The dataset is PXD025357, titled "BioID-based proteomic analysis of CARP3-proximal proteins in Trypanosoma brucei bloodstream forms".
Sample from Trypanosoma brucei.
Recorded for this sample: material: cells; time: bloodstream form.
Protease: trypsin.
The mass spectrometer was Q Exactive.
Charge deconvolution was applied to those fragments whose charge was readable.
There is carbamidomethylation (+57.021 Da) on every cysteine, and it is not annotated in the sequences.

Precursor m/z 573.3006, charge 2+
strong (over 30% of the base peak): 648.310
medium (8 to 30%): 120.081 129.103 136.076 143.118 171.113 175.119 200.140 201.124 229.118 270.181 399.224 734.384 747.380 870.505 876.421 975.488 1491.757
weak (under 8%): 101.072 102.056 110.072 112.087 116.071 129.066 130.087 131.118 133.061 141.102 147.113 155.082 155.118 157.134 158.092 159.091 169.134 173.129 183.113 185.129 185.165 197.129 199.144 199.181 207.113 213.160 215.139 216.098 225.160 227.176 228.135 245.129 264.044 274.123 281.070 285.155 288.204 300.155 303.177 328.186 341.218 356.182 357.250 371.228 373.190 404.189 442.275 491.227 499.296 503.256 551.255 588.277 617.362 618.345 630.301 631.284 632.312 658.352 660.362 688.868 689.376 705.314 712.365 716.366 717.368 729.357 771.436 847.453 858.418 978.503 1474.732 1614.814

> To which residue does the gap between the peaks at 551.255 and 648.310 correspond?
The spacing comes out at 97.055. That corresponds to proline (P), residue mass 97.053.

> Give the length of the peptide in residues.
Residue count: 11.

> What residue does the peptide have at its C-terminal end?
That is arginine (R).

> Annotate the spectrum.
175.119 [y1], 404.189 [y4], 551.255 [y5], 648.310 [y6], 747.380 [y7], 876.421 [y8], 975.488 [y9], 171.113 [b2], 270.181 [b3], 399.224 [b4], 158.092 [y1-NH3], 630.301 [y6-H2O], 631.284 [y6-NH3], 858.418 [y8-H2O], 143.118 [a2], 371.228 [a4], 169.134 [int VP-CO], 197.129 [int VP], 199.144 [int VV], 201.124 [int VE-CO], 229.118 [int VE], 245.129 [int PF], 328.186 [int VVE], 102.056 [Imm-E], 112.087 [Imm-R-NH3], 120.081 [Imm-F]

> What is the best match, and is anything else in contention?
#1 AVVEVPFGGDR - 99%

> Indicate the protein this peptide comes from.
Archaic translocase outer mitochondrial membrane 40 (Tb09.211.1240, Q38E31), residues 312 to 322.

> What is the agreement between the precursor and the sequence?
Computed m/z 573.3011, giving -0.9 ppm error.

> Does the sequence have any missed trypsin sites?
No, none.

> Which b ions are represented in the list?
b2, b3 and b4.